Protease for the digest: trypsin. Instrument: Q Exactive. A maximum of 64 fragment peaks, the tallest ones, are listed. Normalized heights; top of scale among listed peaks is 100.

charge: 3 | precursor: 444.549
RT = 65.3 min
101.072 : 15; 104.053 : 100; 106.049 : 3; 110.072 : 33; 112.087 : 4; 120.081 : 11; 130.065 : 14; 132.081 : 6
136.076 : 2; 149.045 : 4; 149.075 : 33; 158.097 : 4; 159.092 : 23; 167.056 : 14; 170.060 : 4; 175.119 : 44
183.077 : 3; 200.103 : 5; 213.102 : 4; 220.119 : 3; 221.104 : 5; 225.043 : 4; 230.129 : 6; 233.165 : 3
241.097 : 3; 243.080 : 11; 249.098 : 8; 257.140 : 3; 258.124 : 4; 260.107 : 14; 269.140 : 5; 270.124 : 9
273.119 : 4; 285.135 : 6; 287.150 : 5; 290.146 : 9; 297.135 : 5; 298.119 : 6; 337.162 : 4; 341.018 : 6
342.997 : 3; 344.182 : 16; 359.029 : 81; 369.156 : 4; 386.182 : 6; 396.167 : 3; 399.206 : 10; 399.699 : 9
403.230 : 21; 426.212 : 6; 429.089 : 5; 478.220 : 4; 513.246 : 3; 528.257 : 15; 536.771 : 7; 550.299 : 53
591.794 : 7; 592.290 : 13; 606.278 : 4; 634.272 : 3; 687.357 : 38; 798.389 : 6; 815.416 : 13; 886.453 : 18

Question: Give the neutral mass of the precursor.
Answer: With 1.00728 as the proton mass, (m/z − 1.00728) × 3 = 1330.625 Da.

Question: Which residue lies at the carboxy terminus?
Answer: Arginine, i.e. R.

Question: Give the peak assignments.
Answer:
175.12,y1 +R
290.15,y2 +D
403.23,y3 +I
550.30,y4 +F
687.36,y5 +H
344.18,y5++
815.42,y6 +Q
886.45,y7 +A
536.77,y8++ +W
260.11,b2 +MQ
273.12,y2-NH3
798.39,y6-NH3
399.21,y6-H2O++
399.70,y6-NH3++
528.26,y8-NH3++
591.79,y9-H2O++
592.29,y9-NH3++
243.08,b2-NH3
200.10,AQ internal
230.13,WA-CO internal
257.14,HF-CO internal
258.12,WA internal
285.14,HF internal
337.16,AQH internal
386.18,QWA internal
513.25,HFID internal
101.07,Imm-Q
104.05,Imm-M
110.07,Imm-H
112.09,Imm-R-NH3
120.08,Imm-F
159.09,Imm-W

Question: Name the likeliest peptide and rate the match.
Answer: MQWAQHFIDR [99%]